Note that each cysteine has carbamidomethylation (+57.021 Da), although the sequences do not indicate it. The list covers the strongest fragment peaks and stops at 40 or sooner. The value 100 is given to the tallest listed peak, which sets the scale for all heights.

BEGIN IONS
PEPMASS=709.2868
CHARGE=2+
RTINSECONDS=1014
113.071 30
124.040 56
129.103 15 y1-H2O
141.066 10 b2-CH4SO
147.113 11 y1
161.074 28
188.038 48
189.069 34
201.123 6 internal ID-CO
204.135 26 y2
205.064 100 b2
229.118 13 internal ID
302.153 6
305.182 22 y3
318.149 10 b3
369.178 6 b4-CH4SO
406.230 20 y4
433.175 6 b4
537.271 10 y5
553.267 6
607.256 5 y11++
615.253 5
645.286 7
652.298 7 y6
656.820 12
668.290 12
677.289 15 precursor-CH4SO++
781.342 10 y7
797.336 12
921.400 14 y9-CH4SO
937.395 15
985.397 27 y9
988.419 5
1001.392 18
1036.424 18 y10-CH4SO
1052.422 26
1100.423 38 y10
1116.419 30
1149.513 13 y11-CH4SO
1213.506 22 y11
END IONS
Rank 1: GM(ox)IDGM(ox)EDMTTGK
Conf.: possible
Not ruled out: GM(ox)IDGMEDM(ox)TTGK (possible)
Species: Photorhabdus laumondii

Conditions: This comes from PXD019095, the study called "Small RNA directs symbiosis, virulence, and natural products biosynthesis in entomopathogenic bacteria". The analysed material came from Photorhabdus laumondii. The digest was prepared with trypsin. The instrument used was Q Exactive.